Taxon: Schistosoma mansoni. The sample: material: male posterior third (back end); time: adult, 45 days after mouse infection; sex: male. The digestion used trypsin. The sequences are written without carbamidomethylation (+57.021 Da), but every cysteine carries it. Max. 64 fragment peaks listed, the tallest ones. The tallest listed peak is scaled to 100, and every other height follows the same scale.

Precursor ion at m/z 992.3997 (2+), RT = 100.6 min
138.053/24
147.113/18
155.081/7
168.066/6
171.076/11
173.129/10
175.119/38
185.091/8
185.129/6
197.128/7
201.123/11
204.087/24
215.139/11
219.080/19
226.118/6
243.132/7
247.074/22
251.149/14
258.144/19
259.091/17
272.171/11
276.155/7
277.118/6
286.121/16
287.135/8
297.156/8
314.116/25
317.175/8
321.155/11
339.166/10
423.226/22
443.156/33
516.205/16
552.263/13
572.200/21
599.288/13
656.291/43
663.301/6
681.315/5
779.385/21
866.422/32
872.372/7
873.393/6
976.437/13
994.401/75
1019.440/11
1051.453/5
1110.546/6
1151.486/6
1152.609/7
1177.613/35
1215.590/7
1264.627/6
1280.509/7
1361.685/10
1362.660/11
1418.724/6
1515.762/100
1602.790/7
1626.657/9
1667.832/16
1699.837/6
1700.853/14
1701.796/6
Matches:
  DMITEDEMFTDSHCPR (probable)
Precursor mass error: +2.0 ppm; Intensity explained: 15%; Bond coverage: 6 of 15; Observed mass: 1982.785 Da
Marked peaks: 175.119 y1, 272.171 y2, 656.291 y5, 872.372 y7, 1019.440 y8, 247.074 b2, 219.080 a2